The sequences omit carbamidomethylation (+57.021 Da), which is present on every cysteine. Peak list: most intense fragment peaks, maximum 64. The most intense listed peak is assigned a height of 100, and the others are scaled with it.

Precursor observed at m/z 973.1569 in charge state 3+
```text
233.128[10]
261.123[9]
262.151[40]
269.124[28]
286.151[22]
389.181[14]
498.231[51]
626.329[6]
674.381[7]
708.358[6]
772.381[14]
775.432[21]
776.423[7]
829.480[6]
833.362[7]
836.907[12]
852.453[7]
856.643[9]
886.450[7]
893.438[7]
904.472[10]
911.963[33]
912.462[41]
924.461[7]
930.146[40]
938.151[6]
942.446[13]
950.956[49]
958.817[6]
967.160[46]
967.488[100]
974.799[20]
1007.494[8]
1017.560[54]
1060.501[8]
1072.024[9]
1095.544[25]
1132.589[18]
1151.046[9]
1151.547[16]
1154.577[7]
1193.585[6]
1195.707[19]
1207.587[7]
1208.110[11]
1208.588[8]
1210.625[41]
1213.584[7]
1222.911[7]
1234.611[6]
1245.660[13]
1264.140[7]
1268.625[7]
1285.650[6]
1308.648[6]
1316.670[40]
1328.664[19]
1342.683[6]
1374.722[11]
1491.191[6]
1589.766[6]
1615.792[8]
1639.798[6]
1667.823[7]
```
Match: ERPDLQLQDRYEEIDLETGILESR (secure, 99%)
Mods: none
Chemical formula: C124H201N35O46
Calculated mass: 2916.4465 Da
Precursor mass error: +0.8 ppm
Share of listed intensity explained: 78%
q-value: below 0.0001
Stretches of unproven order: P3-D4, L5-L7, Q8-D9, Y11-E12, S23-R24
Peak identities: 262.151 y2, 269.124 b2-NH3, 286.151 b2, 498.231 b4, 626.329 b10++, 674.381 y6, 772.381 b12++, 775.432 y7, 836.907 b13++, 852.453 b7, 886.450 y8-H2O, 893.438 b14++, 904.472 y8, 911.963 y15++, 912.462 y15++ isotope, 930.146 y23+++, 942.446 b15-NH3++, 950.956 b15++, 967.160 prec-H2O+++, 967.488 prec-NH3+++, 1007.494 b16++, 1017.560 y9, 1072.024 b17++, 1095.544 b9, 1132.589 y10, 1151.046 b19++, 1151.547 b19++ isotope, 1207.587 b20++, 1210.625 y20++, 1234.611 b10-NH3, 1245.660 y11, 1264.140 b21++, 1316.670 y22++, 1328.664 b22++, 1374.722 y12

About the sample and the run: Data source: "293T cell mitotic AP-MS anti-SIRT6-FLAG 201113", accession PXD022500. The sample under study is from Homo sapiens. Sample details: strain: HEK293T; material: cells; treatment: paclitaxel (mitotic arrest); time: mitosis; medium: DMEM with 10% fetal bovine serum; extract: anti-FLAG immunoprecipitation, in-gel digest. Proteins were proteolysed with trypsin. Tandem mass spectra were obtained on Q Exactive HF by means of HCD fragmentation.